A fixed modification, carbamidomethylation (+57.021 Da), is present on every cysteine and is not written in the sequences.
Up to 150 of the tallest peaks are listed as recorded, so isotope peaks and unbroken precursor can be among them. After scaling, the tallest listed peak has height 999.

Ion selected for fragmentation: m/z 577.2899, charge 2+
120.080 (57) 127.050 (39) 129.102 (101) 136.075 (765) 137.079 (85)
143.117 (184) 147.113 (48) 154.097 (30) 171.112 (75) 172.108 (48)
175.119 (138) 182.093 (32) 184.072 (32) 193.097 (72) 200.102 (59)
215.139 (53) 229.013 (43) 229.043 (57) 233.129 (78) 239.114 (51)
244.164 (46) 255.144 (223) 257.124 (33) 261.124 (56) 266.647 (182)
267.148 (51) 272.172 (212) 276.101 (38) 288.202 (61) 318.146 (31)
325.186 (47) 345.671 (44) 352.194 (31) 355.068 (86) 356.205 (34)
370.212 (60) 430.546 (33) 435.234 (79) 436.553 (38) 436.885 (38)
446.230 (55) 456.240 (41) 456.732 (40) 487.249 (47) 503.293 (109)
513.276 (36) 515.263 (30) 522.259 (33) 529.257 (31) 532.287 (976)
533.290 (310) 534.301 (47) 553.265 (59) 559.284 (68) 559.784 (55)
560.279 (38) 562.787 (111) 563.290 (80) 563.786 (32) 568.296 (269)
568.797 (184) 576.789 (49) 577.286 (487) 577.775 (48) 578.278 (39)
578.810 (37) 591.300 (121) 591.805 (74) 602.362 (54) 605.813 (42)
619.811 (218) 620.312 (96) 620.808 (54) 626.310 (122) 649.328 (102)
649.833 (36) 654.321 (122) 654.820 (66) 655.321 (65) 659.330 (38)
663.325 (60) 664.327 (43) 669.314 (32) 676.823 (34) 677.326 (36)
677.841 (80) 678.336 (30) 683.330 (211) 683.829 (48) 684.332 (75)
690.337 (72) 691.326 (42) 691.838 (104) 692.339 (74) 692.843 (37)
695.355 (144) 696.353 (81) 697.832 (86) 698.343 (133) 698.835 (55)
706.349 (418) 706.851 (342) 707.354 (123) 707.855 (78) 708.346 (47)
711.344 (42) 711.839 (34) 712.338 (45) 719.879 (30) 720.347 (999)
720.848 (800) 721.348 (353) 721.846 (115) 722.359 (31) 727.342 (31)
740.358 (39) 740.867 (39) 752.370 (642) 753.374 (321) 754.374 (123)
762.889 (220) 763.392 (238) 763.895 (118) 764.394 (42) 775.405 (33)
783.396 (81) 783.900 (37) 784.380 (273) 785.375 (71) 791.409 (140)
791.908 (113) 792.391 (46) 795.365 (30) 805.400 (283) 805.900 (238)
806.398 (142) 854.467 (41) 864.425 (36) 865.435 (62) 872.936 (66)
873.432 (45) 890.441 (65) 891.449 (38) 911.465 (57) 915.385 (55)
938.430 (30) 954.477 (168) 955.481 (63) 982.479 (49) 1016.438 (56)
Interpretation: QAGLTGPPRPC
Assignment confidence: highly likely
PTMs: only the fixed ones
Elemental formula: C48H80N16O15S
Precursor mass error: -5.0 ppm
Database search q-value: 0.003
From protein: Zinc finger MYM-type protein 3 (ZMYM3, Q14202)
Measured neutral mass: 1152.565 Da
Specificity: one end was not made by the enzyme
Assignments: y2 at 276.101 | y4 at 529.257 | y5 at 626.310 | y6 at 683.330 | y7 at 784.380 | y9 at 954.477 | b2 at 200.102 | b3 at 257.124 | b4 at 370.212 | b2-18 at 182.093 | b3-18 at 239.114 | b4-18 at 352.194 | a2 at 172.108 | parent-18^2+ at 568.296 | parent-18^2+ M+1 at 568.797 | y6 M+1 at 684.332 | y9 M+1 at 955.481

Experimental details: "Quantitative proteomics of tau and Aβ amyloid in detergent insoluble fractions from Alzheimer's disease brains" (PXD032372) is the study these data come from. The sample was obtained from Homo sapiens. Experimental condition: material: frontal cortex; clinical group: Alzheimer's disease. Proteins were digested with trypsin. Setup: Orbitrap Eclipse, HCD.